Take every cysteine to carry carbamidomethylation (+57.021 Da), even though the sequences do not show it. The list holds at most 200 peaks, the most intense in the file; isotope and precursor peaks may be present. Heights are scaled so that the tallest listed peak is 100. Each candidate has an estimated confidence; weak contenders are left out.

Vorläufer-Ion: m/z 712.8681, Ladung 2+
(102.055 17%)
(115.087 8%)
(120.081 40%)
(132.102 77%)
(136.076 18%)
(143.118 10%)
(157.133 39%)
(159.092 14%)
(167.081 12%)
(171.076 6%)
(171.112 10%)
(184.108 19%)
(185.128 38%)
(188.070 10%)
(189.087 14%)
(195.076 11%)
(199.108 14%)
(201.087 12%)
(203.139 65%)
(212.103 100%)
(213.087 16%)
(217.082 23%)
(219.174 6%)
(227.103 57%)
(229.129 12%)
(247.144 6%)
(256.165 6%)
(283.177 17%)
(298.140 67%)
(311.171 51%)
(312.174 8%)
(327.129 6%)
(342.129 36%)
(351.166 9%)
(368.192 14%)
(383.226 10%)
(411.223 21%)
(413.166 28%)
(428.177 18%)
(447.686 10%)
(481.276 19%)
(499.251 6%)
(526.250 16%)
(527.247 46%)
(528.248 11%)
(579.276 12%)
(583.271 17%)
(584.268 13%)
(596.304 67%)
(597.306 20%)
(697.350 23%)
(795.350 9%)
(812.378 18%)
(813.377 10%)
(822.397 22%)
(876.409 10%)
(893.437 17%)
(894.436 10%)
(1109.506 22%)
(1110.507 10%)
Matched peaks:
mz,ion
132.102,y1+
203.139,y2+
217.082,b2+
428.177,b4+
527.247,b5+
697.350,b7+
812.378,b8+
1109.506,b11+
185.128,y2-H2O+
795.350,b8-NH3+
189.087,a2+
499.251,a5+
256.165,int(ALA)
298.140,int(PEA)
311.171,int(PNV)
327.129,int(DPN)
342.129,int(DPE)
368.192,int(PNVG)
411.223,int(PEAL)
413.166,int(DPEA)
481.276,int(PNVGL)
596.304,int(PNVGLD)
102.055,imm E
312.174,int(PNV) 13C
528.248,b5+ 13C
597.306,int(PNVGLD) 13C
813.377,b8+ 13C
1110.507,b11+ 13C
ID: TDPNVGLDPEALAL
P(correct): 0.99
Could also be: nothing close
Modifications: none; Theoretical neutral mass: 1423.7195 Da; Mass error: +1.5 ppm; Matched intensity: 56%; Bonds covered: 8 of 13; Protein: Photosystem II extrinsic protein V (psbV, Q31LM9); Taxon: Synechococcus elongatus

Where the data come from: The origin of the sample is Synechococcus elongatus PCC 7942 = FACHB-805. Sample details: strain: PCC 7942; material: isolated thylakoid membranes; genotype: wild type; medium: BG11; treatment: growth light (40 µmol photons m-2 s-1); time: 14 days. Digest: trypsin. Instrument = Q Exactive.